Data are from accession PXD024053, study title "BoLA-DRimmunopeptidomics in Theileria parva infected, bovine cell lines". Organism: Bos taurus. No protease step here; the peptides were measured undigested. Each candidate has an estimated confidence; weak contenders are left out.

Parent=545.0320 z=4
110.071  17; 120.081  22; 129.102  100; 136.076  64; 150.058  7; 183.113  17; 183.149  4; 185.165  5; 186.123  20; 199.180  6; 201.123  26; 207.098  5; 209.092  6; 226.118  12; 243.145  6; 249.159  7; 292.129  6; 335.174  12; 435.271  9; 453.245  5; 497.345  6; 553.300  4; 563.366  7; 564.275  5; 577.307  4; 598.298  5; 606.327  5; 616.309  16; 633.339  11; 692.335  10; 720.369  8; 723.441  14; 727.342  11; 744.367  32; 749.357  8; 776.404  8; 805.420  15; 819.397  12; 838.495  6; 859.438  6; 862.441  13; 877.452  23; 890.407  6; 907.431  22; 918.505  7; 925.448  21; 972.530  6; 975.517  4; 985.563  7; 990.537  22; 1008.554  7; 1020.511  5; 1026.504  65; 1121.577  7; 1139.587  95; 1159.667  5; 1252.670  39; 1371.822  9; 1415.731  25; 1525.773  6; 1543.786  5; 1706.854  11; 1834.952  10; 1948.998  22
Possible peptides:
* EVNKYQYLLTGRVYDGKM, probability 98%
Mods: none
Bonds covered: 10 of 17
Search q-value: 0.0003
Precursor neutral mass: 2176.099 Da
Peak labels: 136.08 = imm. Y, 150.06 = y1+, 186.12 = GK internal, 201.12 = a2+, 243.15 = NK internal, 292.13 = YQ internal, 335.17 = y3+, 453.25 = b4-H2O+, 616.31 = b5-H2O+, 744.37 = b6-H2O+, 907.43 = b7-H2O+, 925.45 = b7+, 1020.51 = b8-H2O+, 1026.50 = y9+, 1121.58 = y10-H2O+, 1139.59 = y10+, 1415.73 = y12+, 1525.77 = y13-H2O+, 1543.79 = y13+, 1706.85 = y14+, 1834.95 = y15+, 1949.00 = y16+